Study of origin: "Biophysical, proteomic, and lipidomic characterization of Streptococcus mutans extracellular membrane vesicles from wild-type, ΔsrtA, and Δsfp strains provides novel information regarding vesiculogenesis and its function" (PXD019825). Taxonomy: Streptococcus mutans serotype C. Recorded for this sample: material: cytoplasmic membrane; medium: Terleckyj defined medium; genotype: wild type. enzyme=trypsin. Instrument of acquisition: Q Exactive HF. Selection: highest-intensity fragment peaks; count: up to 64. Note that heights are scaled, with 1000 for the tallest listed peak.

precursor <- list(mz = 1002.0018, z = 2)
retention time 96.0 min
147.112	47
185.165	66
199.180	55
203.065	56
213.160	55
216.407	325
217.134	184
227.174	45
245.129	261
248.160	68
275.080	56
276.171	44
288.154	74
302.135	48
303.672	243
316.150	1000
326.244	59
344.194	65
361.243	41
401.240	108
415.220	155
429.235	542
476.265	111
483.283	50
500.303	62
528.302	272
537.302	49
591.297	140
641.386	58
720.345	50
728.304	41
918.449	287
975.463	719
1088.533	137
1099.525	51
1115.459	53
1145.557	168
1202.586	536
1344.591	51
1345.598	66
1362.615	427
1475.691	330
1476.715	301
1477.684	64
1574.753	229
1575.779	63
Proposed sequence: SDLIVLC(+57.02)GGLGPTEDDLTK
Match confidence: high, 99%
Lower-ranked matches: none close
Elemental formula: C85H143N21O32S | Calculated mass: 2001.9929 Da | Explained intensity: 75% | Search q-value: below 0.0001 | Organism: Streptococcus mutans | Measured neutral mass: 2001.989 Da
Marked peaks:
147.112	47 "y1"
185.165	66 "int IV-CO"
199.180	55 "int LI-CO"
203.065	56 "b2"
213.160	55 "int IV"
216.407	325 "?"
217.134	184 "?"
227.174	45 "int LI"
245.129	261 "?"
248.160	68 "y2"
275.080	56 "int C(+57.02)GG"
276.171	44 "?"
288.154	74 "a3"
302.135	48 "?"
303.672	243 "?"
316.150	1000 "b3"
326.244	59 "int LIV"
344.194	65 "?"
361.243	41 "y3"
401.240	108 "a4"
415.220	155 "?"
429.235	542 "b4"
476.265	111 "y4"
483.283	50 "?"
500.303	62 "a5"
528.302	272 "b5"
537.302	49 "?"
591.297	140 "y5"
641.386	58 "b6"
720.345	50 "y6"
728.304	41 "?"
918.449	287 "y8"
975.463	719 "y9"
1088.533	137 "y10"
1099.525	51 "?"
1115.459	53 "?"
1145.557	168 "y11"
1202.586	536 "y12"
1344.591	51 "y13-H2O"
1345.598	66 "y13-NH3"
1362.615	427 "y13"
1475.691	330 "y14"
1476.715	301 "?"
1477.684	64 "?"
1574.753	229 "y15"
1575.779	63 "?"